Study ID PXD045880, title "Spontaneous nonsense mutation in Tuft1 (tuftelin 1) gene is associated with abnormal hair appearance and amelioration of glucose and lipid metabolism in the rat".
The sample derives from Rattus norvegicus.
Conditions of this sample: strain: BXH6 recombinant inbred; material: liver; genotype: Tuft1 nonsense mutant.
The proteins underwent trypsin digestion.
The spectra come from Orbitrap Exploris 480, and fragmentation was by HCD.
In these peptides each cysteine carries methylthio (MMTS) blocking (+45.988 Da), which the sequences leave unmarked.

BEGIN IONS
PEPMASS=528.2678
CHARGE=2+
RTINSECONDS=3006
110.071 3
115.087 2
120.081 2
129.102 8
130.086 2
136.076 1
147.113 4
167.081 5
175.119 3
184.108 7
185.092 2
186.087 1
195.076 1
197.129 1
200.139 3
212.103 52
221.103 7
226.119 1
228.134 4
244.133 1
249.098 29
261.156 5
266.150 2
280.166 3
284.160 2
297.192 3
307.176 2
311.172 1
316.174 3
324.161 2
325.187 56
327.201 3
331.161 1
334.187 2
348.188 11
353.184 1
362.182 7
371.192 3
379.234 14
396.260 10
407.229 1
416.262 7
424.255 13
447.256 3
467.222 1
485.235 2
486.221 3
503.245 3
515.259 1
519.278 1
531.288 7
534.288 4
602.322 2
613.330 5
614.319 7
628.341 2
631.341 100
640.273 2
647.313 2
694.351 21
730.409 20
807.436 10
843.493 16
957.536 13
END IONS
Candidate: (pyro)-QHIYDGALR
P(correct): 99%
Also possible: nothing close
Modifications: cyclisation to pyroglutamate on the N-terminus; Matched intensity: 20%; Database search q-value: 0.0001; From protein: Mannosyl-oligosaccharide glucosidase (Mogs, O88941); Protein positions: 158-166; Organism: Rattus norvegicus; Observed mass: 1054.521 Da
Peak labels:
y1: 175.119
y4: 416.262
y5: 531.288
y5++: 266.150
y6: 694.351
y7: 807.436
b2: 249.098
b3: 362.182
b5: 640.273
a2: 221.103
a3: 334.187
Imm-H: 110.071
Imm-Y: 136.076